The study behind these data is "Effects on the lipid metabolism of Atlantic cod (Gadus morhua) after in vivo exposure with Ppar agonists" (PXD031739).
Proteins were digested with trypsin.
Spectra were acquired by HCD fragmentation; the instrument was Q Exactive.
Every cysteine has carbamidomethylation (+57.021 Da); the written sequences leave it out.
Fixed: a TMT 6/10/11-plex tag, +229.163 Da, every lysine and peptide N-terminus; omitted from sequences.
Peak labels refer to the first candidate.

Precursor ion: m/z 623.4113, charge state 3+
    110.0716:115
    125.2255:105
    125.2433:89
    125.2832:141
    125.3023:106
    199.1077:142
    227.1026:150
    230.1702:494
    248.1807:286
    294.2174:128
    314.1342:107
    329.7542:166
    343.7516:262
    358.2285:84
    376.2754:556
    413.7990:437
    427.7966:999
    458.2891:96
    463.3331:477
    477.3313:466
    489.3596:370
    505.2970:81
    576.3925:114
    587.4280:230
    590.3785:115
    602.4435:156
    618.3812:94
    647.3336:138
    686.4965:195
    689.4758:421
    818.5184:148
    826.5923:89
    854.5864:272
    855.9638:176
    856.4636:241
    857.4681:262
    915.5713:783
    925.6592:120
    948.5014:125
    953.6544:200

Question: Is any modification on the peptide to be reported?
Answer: No reportable modification.

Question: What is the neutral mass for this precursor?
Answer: In daltons, 1867.212, from (m/z − 1.00728) × 3.

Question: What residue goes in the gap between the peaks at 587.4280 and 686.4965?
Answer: The residue matching the gap of 99.0685 is valine (V), residue mass 99.0684.

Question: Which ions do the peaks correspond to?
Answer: 376.28 is y1; 489.36 is y2; 602.44 is y3; 689.48 is y4; 818.52 is y5; 915.57 is y6; 458.29 is y6^2; 587.43 is b1; 294.22 is b1^2; 686.50 is b2; 343.75 is b2^2; 854.59 is b4; 427.80 is b4^2; 953.65 is b5; 477.33 is b5^2; 590.38 is b7^2; 826.59 is a4; 925.66 is a5; 199.11 is int PE-28; 227.10 is int PE; 314.13 is int PES; 230.17 is whole tag

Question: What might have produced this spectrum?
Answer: KVPAVPESLLK
How sure: 99%
Other contenders: none

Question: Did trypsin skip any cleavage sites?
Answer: Number missed: 1, directly after K1.

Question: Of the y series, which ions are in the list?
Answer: y1, y2, y3, y4, y5 and y6.